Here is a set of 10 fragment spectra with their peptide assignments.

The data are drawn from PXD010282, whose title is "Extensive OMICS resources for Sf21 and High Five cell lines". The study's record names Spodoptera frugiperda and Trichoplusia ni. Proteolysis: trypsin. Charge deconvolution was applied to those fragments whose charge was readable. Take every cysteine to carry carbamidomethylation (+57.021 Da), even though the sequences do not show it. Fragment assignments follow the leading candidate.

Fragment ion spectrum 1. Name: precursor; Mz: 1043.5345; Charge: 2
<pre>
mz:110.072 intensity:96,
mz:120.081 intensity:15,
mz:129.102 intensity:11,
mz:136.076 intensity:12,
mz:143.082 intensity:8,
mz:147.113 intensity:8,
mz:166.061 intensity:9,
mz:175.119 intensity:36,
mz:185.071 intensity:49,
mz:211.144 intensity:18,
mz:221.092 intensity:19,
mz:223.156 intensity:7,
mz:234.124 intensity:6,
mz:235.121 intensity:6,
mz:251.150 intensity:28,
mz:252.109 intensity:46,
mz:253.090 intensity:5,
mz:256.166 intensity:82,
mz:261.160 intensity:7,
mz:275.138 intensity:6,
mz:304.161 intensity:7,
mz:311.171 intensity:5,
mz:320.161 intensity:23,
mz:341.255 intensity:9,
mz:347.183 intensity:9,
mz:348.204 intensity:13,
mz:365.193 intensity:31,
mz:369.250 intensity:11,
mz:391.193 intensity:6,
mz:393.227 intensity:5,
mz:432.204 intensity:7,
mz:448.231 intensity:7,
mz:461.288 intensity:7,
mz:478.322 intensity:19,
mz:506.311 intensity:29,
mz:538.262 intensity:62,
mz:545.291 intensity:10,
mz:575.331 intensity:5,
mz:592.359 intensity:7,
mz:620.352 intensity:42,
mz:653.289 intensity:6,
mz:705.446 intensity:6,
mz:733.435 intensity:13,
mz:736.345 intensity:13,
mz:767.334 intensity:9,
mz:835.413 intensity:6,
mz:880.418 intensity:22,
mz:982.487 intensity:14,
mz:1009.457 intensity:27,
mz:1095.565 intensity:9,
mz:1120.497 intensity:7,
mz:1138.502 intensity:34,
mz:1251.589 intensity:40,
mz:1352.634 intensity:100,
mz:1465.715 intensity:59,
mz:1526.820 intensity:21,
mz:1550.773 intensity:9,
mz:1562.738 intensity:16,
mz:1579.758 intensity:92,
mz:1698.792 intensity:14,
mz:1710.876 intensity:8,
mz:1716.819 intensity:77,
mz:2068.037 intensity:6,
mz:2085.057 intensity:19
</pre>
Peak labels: 110.072 [imm. H], 120.081 [imm. F], 143.082 [b2], 175.119 [y1], 223.156 [int(IH-CO)], 251.150 [int(IH)], 252.109 [int(HN)], 256.166 [b3], 304.161 [y2], 341.255 [a4], 365.193 [int(IHN)], 369.250 [b4], 391.193 [y3], 506.311 [b5], 538.262 [y4], 592.359 [a6], 620.352 [b6], 653.289 [y5], 705.446 [a7], 733.435 [b7], 767.334 [y6], 880.418 [y7], 1009.457 [y8], 1120.497 [y9-H2O], 1138.502 [y9], 1251.589 [y10], 1352.634 [y11], 1465.715 [y12], 1562.738 [y13-NH3], 1579.758 [y13], 1716.819 [y14], 2085.057 [precursor]
Best hit: AAIIHNITLEELNDFSER at M+1
Match confidence: high
PTMs: none
Explained intensity: 74%
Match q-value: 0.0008
Observed mass: 2085.054 Da (M+1 peak)
Residues whose order the peaks leave open: none

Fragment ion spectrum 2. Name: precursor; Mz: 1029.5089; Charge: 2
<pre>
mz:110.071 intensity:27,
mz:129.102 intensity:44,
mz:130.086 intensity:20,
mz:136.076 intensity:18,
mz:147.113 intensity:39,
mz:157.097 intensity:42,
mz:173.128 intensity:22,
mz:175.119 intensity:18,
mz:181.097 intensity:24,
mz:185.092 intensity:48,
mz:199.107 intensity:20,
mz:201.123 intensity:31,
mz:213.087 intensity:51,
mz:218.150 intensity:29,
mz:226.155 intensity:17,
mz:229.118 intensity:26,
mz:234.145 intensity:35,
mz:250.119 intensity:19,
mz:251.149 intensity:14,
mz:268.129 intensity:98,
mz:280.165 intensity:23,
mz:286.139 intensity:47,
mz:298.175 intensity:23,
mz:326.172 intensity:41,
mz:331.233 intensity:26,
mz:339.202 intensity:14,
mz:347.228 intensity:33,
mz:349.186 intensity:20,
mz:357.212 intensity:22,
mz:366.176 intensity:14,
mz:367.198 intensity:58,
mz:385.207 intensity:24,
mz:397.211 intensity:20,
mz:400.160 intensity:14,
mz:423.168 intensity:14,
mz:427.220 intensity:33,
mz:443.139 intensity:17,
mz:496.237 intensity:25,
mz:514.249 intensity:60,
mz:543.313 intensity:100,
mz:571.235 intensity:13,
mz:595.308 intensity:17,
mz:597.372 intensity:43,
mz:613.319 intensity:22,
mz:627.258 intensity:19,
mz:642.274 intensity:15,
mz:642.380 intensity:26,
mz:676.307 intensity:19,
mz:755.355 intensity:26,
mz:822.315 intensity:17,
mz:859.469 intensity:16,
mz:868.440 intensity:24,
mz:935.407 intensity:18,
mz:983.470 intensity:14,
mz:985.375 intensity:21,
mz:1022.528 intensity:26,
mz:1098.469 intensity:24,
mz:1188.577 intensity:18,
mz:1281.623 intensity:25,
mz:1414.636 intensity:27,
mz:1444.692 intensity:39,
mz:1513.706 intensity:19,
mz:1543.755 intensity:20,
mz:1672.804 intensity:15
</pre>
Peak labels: 129.102 [y1-H2O], 130.086 [y1-NH3], 147.113 [y1], 201.123 [y2-NH3], 218.150 [y2], 226.155 [b2], 326.172 [int(PDI)], 331.233 [y3], 397.211 [int(PDIA)], 443.139 [int(PDDD)], 543.313 [y5], 571.235 [b5], 627.258 [int(PDDDAL)], 642.274 [b6], 642.380 [y6], 755.355 [b7], 868.440 [b8], 983.470 [b9]
Best hit: KPDDDALIDLSDDVPDIAK at M+3
Match confidence: fairly high
PTMs: none
Explained intensity: 29%
Observed mass: 2057.003 Da (M+3 peak)
Residues whose order the peaks leave open: K1-P2, L10-D13, P15-D16
Likely interfering peptide: SPTVEVYCVYFDHIISK (2+, m/z 1029.01): 185.092 [b2], 234.145 [y2], 286.139 [b3], 347.228 [y3], 385.207 [b4], 514.249 [b5], 597.372 [y5], 613.319 [b6], 859.469 [y7], 1022.528 [y8], 1281.623 [y10], 1444.692 [y11], 1543.755 [y12], 1672.804 [y13]

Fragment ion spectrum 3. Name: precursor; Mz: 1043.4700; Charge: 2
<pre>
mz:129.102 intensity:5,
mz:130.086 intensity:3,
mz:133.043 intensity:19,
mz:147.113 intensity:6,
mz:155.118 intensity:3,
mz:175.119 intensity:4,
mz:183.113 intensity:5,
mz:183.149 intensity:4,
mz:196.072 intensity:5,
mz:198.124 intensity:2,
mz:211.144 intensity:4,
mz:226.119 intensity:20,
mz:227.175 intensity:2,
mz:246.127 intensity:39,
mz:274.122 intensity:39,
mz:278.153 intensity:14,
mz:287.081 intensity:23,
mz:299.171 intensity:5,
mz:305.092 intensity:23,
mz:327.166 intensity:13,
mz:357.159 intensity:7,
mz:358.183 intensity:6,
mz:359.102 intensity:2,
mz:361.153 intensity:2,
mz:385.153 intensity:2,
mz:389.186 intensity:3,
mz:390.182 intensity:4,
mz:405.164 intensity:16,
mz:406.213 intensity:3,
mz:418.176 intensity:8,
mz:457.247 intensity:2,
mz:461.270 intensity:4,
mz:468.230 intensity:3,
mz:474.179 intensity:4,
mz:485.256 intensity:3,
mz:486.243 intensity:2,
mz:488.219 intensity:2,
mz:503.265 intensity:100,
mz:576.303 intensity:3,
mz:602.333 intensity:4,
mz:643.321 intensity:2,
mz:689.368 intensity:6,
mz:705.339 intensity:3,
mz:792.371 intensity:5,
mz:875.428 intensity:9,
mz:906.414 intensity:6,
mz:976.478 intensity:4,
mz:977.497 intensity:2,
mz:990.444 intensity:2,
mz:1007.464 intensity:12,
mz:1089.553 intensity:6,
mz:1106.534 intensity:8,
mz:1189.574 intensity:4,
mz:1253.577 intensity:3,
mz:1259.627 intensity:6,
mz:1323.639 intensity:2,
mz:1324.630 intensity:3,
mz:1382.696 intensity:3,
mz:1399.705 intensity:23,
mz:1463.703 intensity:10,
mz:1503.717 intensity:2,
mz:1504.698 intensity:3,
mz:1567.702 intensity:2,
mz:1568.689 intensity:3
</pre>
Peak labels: 129.102 [y1-H2O], 130.086 [y1-NH3], 133.043 [imm. C(cam)], 147.113 [y1], 198.124 [int(PQ-CO)], 226.119 [int(PQ)], 246.127 [int(CI-CO)], 274.122 [int(CI)], 278.153 [y2], 287.081 [b3-H2O], 305.092 [b3], 357.159 [int(PQM)], 361.153 [int(SCI)], 389.186 [y3-NH3], 390.182 [a4], 406.213 [y3], 418.176 [b4], 485.256 [y4-H2O], 486.243 [y4-NH3], 488.219 [int(CIVD)], 503.265 [y4], 602.333 [y5], 689.368 [y6], 875.428 [y8], 976.478 [y9], 1089.553 [y10], 1259.627 [y12-CH4SO], 1323.639 [y12], 1567.702 [y14]
Best hit: GSCIVDESM(ox)LTGESVPQMK at M+2
Match confidence: high
PTMs: oxidation on M9
Explained intensity: 67%
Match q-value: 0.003
Observed mass: 2084.925 Da (M+2 peak)
Residues whose order the peaks leave open: G1-C3, D6-E7, S8-M9, G12-E13

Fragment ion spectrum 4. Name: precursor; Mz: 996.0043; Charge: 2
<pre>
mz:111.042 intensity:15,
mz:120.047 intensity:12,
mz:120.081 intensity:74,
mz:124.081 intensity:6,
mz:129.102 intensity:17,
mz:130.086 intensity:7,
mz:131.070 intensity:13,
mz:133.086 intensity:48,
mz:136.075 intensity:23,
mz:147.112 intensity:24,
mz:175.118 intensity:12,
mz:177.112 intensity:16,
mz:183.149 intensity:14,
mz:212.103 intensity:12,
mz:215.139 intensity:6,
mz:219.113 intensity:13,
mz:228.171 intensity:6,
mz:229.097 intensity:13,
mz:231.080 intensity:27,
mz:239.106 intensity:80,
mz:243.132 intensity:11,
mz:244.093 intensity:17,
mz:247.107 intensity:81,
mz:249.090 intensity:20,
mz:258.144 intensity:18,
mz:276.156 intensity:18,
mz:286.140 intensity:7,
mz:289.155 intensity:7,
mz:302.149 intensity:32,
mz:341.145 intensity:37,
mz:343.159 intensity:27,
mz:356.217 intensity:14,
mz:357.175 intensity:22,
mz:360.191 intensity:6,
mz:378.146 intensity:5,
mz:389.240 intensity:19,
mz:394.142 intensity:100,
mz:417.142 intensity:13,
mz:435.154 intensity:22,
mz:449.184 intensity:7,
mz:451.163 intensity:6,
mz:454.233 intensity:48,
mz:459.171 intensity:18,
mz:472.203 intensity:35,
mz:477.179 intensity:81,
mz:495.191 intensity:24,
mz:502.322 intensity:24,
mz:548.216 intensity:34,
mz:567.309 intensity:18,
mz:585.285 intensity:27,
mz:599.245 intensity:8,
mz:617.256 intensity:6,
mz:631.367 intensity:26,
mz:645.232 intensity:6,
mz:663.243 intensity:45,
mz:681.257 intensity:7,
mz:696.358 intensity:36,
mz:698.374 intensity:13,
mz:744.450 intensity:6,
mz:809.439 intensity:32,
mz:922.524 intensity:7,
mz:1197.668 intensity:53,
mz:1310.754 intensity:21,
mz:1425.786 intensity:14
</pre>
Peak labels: 120.081 [imm. F], 129.102 [y1-H2O], 130.086 [y1-NH3], 147.112 [y1], 212.103 [int(PN)], 215.139 [int(EL-CO)], 219.113 [a2], 229.097 [b2-H2O], 231.080 [int(M(ox)T-H2O)], 243.132 [int(EL)], 244.093 [int(NE)], 247.107 [b2], 249.090 [int(M(ox)T)], 258.144 [y2-H2O], 276.156 [y2], 341.145 [int(PNE)], 356.217 [int(ELI)], 357.175 [int(NEL)], 389.240 [y3], 394.142 [b3], 435.154 [int(M(ox)TAD)], 454.233 [int(LPNE)], 477.179 [b4-H2O], 495.191 [b4], 502.322 [y4], 548.216 [b5-H2O], 567.309 [int(PNELI)], 617.256 [b6-CH4SO], 631.367 [y5], 663.243 [b6-H2O], 681.257 [b6], 696.358 [int(PNELIE)], 744.450 [y6], 1197.668 [y10], 1310.754 [y11], 1425.786 [y12]
Best hit: (fo)-AFM(ox)TADLPNELIELLEK
Match confidence: fairly high
PTMs: formylation on the N-terminus and oxidation on M3
Explained intensity: 67%
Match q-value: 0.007
Observed mass: 1989.994 Da
Residues whose order the peaks leave open: A1-F2, P8-L11

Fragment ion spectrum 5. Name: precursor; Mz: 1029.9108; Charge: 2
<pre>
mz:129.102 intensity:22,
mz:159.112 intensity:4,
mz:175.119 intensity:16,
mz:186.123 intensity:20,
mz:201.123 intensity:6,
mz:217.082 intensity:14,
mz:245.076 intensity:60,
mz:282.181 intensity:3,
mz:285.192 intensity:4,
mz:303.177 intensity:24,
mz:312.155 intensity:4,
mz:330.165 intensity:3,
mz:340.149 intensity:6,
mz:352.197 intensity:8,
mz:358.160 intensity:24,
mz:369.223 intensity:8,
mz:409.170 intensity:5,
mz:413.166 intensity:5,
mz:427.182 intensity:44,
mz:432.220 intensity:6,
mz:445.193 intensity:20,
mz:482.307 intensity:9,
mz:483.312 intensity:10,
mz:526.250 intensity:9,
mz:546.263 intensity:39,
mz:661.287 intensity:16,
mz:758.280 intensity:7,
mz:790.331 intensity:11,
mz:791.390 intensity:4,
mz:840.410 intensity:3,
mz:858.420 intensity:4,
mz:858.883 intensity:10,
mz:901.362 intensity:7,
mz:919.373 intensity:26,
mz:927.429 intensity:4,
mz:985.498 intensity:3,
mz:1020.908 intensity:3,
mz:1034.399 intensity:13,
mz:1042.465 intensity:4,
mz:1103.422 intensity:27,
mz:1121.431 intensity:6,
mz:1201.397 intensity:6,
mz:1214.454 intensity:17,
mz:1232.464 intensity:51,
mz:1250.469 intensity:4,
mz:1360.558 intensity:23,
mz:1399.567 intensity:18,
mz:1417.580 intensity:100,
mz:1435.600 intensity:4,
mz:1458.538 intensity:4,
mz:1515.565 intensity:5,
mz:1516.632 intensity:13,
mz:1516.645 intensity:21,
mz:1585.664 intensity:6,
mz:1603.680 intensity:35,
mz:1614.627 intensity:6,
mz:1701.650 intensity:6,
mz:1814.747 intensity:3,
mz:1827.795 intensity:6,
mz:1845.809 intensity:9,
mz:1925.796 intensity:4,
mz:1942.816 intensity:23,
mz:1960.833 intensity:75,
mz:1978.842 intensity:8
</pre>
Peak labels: 175.119 [y1], 186.123 [int(GK)], 201.123 [int(LS)], 217.082 [a2], 245.076 [b2], 285.192 [int(VGK)], 303.177 [y3], 330.165 [a3], 340.149 [b3-H2O], 358.160 [b3], 427.182 [b4-H2O], 432.220 [y4], 445.193 [b4], 526.250 [b5-H2O], 546.263 [y5], 661.287 [y6], 758.280 [y13²⁺], 790.331 [y7], 840.410 [b8-H2O], 858.420 [b8], 858.883 [y16-H3PO4²⁺], 901.362 [y8-H2O], 919.373 [y8], 1020.908 [precursor-H2O²⁺], 1034.399 [y9], 1042.465 [b10-H3PO4], 1103.422 [y10-H3PO4], 1201.397 [y10], 1232.464 [y11-H3PO4], 1360.558 [y12-H3PO4], 1417.580 [y13-H3PO4], 1458.538 [y12], 1515.565 [y13], 1516.645 [y14-H3PO4], 1603.680 [y15-H3PO4], 1614.627 [y14], 1701.650 [y15], 1814.747 [y16], 1845.809 [y17-H3PO4]
Best hit: DELSVGKES(ph)DEEDNEGAR
Match confidence: high
PTMs: phosphorylation on S9
Explained intensity: 72%
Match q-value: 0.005
Observed mass: 2057.807 Da
Residues whose order the peaks leave open: D1-E2, K7-E8, G16-A17

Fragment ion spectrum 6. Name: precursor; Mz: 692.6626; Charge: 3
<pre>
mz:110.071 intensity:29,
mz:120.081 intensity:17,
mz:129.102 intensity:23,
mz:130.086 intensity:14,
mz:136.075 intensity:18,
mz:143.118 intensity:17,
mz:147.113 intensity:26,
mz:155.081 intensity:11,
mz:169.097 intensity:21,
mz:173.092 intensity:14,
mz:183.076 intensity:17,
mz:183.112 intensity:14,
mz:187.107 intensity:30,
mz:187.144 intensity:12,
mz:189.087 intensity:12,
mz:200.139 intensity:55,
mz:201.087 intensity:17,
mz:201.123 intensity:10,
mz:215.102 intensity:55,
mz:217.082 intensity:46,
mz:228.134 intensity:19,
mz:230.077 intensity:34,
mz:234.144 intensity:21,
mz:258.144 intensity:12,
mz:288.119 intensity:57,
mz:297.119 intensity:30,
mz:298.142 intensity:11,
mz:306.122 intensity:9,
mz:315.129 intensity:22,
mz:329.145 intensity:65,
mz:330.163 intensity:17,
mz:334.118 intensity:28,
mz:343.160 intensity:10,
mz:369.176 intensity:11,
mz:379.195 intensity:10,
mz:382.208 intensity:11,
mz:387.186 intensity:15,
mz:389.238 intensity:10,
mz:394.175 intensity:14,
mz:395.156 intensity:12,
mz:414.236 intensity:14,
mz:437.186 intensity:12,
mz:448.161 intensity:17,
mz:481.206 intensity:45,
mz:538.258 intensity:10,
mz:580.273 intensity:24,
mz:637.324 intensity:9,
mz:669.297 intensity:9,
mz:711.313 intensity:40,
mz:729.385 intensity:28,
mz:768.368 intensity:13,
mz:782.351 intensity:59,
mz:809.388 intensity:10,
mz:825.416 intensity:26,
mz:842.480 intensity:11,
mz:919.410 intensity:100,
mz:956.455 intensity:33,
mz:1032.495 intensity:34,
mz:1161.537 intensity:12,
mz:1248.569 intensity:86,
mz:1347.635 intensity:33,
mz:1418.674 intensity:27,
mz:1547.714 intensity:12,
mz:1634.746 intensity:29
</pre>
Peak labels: 110.071 [imm. H], 129.102 [y1-H2O], 130.086 [y1-NH3], 147.113 [y1], 173.092 [int(EA-CO)], 183.076 [int(EA-H2O)], 183.112 [int(LS-H2O)], 187.107 [a2], 189.087 [int(SE-CO)], 200.139 [int(NL-CO)], 201.087 [int(EA)], 201.123 [int(LS)], 215.102 [b2], 217.082 [int(SE)], 228.134 [int(NL)], 230.077 [int(DN)], 234.144 [y2], 258.144 [int(AVS)], 288.119 [int(SEA)], 329.145 [b3], 330.163 [int(LSE)], 343.160 [int(DNL)], 387.186 [int(SEAV)], 394.175 [y3], 481.206 [y4], 580.273 [y5], 711.313 [y6], 782.351 [y7], 919.410 [y8], 1032.495 [y9], 1161.537 [y10], 1248.569 [y11], 1347.635 [y12], 1418.674 [y13], 1547.714 [y14], 1634.746 [y15]
Best hit: VDNLSEAVSEIHAMVSCSK
Match confidence: high
PTMs: only the fixed ones
Explained intensity: 72%
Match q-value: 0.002
Observed mass: 2074.966 Da
Residues whose order the peaks leave open: V1-D2

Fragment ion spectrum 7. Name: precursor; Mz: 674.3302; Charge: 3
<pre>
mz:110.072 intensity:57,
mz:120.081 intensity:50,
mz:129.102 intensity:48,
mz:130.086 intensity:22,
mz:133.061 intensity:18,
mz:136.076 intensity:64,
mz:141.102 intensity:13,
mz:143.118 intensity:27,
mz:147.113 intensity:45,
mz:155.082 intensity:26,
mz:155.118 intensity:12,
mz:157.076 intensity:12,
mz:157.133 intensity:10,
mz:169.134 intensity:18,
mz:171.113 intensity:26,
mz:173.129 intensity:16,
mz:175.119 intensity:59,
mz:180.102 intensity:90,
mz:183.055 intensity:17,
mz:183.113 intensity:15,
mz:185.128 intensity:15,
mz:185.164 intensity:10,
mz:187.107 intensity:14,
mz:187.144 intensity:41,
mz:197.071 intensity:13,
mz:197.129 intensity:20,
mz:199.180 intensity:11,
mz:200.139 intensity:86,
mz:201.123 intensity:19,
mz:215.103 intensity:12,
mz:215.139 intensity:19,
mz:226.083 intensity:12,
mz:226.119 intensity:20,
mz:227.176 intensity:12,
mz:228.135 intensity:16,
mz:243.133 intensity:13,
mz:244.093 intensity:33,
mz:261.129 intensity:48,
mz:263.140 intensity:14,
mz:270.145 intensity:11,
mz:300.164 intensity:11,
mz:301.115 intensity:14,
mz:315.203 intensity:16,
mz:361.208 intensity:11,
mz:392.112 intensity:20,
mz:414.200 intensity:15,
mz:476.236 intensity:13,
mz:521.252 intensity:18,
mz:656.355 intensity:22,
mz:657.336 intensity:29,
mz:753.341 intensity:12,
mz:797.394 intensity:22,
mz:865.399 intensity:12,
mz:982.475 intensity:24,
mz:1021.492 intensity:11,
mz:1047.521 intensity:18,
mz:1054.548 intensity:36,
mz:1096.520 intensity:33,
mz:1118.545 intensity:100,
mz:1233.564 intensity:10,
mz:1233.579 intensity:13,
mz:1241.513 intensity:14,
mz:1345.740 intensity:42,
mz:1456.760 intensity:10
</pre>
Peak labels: 110.072 [imm. H], 136.076 [imm. Y], 175.119 [y1], 197.129 [b2-CH4SO], 261.129 [b2], 414.200 [int(AVDQ)], 521.252 [y4], 797.394 [y6], 982.475 [y8], 1021.492 [b9-NH3], 1096.520 [y9], 1233.579 [y10]
Best hit: LM(ox)IAVDQHNGQYLSVCR at M+1
Match confidence: fairly high
PTMs: oxidation on M2
Explained intensity: 24%
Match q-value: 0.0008
Observed mass: 2019.969 Da (M+1 peak)
Residues whose order the peaks leave open: L1-M2, I3-Q7, G10-Q11, Y12-L13, S14-C16

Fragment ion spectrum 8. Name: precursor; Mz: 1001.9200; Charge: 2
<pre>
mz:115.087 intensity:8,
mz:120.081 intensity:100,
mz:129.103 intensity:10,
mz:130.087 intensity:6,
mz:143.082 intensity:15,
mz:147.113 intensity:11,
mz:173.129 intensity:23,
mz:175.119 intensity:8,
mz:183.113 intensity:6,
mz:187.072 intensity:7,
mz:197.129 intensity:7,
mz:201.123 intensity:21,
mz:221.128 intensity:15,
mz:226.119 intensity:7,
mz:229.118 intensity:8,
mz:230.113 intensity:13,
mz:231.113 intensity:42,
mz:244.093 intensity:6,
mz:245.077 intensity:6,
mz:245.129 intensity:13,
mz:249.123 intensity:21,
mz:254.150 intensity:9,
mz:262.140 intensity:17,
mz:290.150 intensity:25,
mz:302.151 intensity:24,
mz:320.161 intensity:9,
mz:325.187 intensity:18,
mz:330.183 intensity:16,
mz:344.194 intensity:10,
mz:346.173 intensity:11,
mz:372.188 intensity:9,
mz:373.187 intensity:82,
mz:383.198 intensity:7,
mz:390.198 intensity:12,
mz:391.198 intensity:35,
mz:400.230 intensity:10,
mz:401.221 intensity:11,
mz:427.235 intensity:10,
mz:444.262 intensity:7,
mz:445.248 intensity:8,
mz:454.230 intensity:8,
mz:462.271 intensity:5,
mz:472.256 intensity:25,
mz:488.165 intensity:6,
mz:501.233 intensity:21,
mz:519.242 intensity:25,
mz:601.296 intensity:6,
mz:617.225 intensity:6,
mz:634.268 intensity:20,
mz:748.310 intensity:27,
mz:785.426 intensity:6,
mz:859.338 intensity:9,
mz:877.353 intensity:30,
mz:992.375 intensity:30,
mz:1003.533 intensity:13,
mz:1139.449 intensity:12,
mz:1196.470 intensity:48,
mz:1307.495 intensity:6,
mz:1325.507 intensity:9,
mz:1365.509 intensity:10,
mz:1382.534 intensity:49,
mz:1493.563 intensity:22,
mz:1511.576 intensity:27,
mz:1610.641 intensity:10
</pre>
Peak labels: 115.087 [a2], 120.081 [imm. F], 129.103 [y1-H2O], 130.087 [y1-NH3], 143.082 [b2], 147.113 [y1], 173.129 [int(TV-CO)], 183.113 [int(TV-H2O)], 187.072 [int(EG)], 201.123 [int(TV)], 221.128 [int(FT-CO)], 229.118 [int(VE)], 231.113 [int(FT-H2O)], 244.093 [int(EN)], 245.077 [int(DE)], 249.123 [int(FT)], 262.140 [y2], 290.150 [b3], 302.151 [int(AFT-H2O)], 320.161 [int(AFT)], 372.188 [y3-H2O], 373.187 [b4-H2O], 390.198 [y3], 391.198 [b4], 472.256 [b5-H2O], 488.165 [int(ENDE)], 501.233 [y4-H2O], 519.242 [y4], 601.296 [b6-H2O], 634.268 [y5], 748.310 [y6], 859.338 [y7-H2O], 877.353 [y7], 992.375 [y8], 1139.449 [y9], 1196.470 [y10], 1307.495 [y11-H2O], 1325.507 [y11], 1365.509 [y12-NH3], 1382.534 [y12], 1493.563 [y13-H2O], 1511.576 [y13], 1610.641 [y14]
Best hit: AAFTVEGEGFDENDEQDK at M+2
Match confidence: high
PTMs: none
Explained intensity: 82%
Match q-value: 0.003
Observed mass: 2001.825 Da (M+2 peak)
Residues whose order the peaks leave open: none

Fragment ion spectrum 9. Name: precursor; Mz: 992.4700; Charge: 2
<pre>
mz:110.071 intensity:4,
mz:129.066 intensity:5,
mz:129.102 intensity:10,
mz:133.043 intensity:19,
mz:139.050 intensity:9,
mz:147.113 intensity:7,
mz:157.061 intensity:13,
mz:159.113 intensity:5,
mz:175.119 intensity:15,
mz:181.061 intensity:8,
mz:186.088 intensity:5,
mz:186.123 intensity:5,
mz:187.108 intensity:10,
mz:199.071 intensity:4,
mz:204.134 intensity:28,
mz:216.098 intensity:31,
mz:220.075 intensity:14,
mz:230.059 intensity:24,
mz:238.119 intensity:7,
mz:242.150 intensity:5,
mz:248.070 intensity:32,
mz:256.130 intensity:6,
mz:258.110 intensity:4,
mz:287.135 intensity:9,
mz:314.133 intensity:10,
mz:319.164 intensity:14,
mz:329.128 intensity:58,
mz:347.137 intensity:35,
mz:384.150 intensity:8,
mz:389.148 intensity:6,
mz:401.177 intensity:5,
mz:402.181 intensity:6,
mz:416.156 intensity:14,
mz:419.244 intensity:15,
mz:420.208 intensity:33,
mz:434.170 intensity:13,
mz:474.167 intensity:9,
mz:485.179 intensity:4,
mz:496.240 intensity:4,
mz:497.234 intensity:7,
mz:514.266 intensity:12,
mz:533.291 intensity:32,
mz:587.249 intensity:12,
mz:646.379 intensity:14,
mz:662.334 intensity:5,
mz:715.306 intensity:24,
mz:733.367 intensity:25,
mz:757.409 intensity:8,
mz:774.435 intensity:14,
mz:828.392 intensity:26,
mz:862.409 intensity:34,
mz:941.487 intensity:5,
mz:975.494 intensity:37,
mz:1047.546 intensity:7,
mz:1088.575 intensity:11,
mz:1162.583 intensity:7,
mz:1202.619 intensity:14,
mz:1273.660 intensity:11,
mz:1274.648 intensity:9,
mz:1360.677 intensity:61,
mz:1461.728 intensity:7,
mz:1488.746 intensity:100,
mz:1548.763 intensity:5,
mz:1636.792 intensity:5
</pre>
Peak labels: 129.102 [y1-H2O], 133.043 [a1], 147.113 [y1], 186.123 [y2-H2O], 187.108 [y2-NH3], 204.134 [y2], 220.075 [a2], 230.059 [b2-H2O], 242.150 [int(IQ)], 248.070 [b2], 314.133 [int(PTD)], 319.164 [y3], 329.128 [b3-H2O], 347.137 [b3], 389.148 [int(DCI)], 402.181 [int(CIQ)], 416.156 [b4-H2O], 420.208 [y4], 434.170 [b4], 474.167 [int(PTDC)], 533.291 [y5], 587.249 [int(PTDCI)], 646.379 [y6], 715.306 [int(PTDCIQ)], 757.409 [y7-NH3], 774.435 [y7], 1047.546 [y9], 1162.583 [y10], 1360.677 [y12], 1461.728 [y13], 1548.763 [y14]
Best hit: CSVSSTPTDCIQIITDGK at M+2
Match confidence: high
PTMs: only the fixed ones
Explained intensity: 54%
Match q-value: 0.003
Observed mass: 1982.925 Da (M+2 peak)
Residues whose order the peaks leave open: C1-S2, P7-T8, C10-I11

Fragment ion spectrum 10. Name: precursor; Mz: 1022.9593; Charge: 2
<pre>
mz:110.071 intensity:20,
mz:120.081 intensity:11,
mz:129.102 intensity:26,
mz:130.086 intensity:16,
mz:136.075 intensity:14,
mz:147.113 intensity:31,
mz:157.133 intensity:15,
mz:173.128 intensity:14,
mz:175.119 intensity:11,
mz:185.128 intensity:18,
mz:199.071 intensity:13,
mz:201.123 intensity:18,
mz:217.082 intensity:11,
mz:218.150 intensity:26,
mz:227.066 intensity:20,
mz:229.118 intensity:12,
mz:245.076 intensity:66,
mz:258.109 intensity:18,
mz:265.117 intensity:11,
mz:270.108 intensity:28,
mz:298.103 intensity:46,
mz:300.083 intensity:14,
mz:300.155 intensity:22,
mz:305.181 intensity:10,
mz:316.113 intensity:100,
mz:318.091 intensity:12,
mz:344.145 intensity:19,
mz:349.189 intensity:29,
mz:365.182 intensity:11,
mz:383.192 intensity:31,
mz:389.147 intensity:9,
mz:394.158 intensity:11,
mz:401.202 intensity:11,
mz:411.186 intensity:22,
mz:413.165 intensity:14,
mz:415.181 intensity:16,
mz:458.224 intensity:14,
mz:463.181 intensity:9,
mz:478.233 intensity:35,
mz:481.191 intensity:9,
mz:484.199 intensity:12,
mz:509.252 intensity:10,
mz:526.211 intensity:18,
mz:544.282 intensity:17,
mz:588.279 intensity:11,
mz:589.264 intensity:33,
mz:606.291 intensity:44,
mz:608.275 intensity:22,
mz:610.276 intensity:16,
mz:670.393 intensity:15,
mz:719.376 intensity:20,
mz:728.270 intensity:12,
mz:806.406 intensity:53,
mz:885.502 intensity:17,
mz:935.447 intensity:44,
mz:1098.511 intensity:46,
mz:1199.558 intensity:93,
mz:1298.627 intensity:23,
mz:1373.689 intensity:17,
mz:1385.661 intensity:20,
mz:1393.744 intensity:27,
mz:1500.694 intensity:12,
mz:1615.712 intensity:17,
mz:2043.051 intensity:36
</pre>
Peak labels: 129.102 [y1-H2O], 130.086 [y1-NH3], 136.075 [imm. Y], 147.113 [y1], 157.133 [int(AL-CO)], 185.128 [int(AL)], 201.123 [y2-NH3], 217.082 [a2], 218.150 [y2], 227.066 [b2-H2O], 229.118 [int(LD)], 245.076 [b2], 258.109 [int(QE)], 265.117 [int(TY)], 298.103 [b3-H2O], 300.083 [int(DDS-H2O)], 300.155 [int(DAL)], 316.113 [b3], 318.091 [int(DDS)], 344.145 [int(LDD)], 349.189 [y3], 389.147 [int(QEM)], 394.158 [int(TYE)], 411.186 [b4-H2O], 415.181 [int(DALD)], 458.224 [int(ESIQ)], 478.233 [y4], 481.191 [int(TYES)], 526.211 [b5-H2O], 588.279 [y5-H2O], 589.264 [y5-NH3], 606.291 [y5], 719.376 [y6], 728.270 [b7-H2O], 806.406 [y7], 935.447 [y8], 1098.511 [y9], 1199.558 [y10], 1298.627 [y11], 1385.661 [y12], 1500.694 [y13], 1615.712 [y14]
Best hit: EDALDDSVTYESIQEMAK at M+1
Match confidence: high
PTMs: none
Explained intensity: 75%
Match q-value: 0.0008
Observed mass: 2043.904 Da (M+1 peak)
Residues whose order the peaks leave open: E1-D2